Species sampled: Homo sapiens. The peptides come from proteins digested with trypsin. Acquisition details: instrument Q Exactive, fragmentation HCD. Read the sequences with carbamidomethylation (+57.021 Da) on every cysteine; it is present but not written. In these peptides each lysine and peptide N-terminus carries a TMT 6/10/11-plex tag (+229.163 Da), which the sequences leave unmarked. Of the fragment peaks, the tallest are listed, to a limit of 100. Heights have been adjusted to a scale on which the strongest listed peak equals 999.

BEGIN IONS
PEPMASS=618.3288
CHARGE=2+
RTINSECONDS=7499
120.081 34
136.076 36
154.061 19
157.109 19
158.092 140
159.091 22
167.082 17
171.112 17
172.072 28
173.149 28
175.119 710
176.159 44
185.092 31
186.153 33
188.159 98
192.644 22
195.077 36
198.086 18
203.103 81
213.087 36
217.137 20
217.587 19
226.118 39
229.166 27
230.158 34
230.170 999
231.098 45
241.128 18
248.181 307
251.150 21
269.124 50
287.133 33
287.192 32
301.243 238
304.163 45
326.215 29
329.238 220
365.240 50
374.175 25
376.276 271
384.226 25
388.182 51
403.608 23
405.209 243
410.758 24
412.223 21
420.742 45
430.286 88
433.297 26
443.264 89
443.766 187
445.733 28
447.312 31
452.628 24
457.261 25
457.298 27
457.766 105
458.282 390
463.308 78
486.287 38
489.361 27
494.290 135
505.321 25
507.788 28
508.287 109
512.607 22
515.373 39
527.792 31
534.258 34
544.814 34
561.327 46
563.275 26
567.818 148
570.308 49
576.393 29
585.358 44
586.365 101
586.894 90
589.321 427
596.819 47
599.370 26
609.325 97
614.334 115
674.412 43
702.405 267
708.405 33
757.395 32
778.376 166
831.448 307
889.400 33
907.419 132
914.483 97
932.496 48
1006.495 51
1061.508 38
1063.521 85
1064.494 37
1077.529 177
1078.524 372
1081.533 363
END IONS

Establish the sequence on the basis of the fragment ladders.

The neutral mass of the precursor (m/z 618.3288, 2+) is 1234.643 Da.

The y ladder begins at 19.018 (water plus a proton) and is read from the C-terminus:
y1 175.119: +156.101 = R
y2 304.163: +129.044 = E
y3 405.209: +101.046 = T
y? 778.376: +373.167 = an unresolved gap
y? 907.419: +129.043 = E
From the last y ion up to MH+: 328.23 = V with the terminal +229.16

b fragments, read from the N-terminus, starting with one proton (1.007):
b1 329.238: +328.231 = V with the terminal +229.16
b2 458.282: +129.044 = E
b3 589.321: +131.039 = M
b4 702.405: +113.084 = L/I
b5 831.448: +129.043 = E
b6 932.496: +101.048 = T
How far from the last b ion to MH+ minus water? 285.14 = tentatively E + R, or V + W, order unknown

The match is VEMLETER (calculated mass 1234.643 Da). The masses do not tell L from I, so that choice is not read from the ladders.

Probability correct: 99%
Matched peaks: 157.109 y1-H2O, 158.092 y1-NH3, 175.119 y1, 230.170 whole tag, 287.133 y2-NH3, 301.243 a1, 304.163 y2, 329.238 b1, 374.175 int EML, 388.182 y3-NH3, 405.209 y3, 430.286 a2, 458.282 b2, 561.327 a3, 589.321 b3, 609.325 precursor-H2O++, 674.412 a4, 702.405 b4, 778.376 y6, 831.448 b5, 889.400 y7-H2O, 907.419 y7, 914.483 b6-H2O, 932.496 b6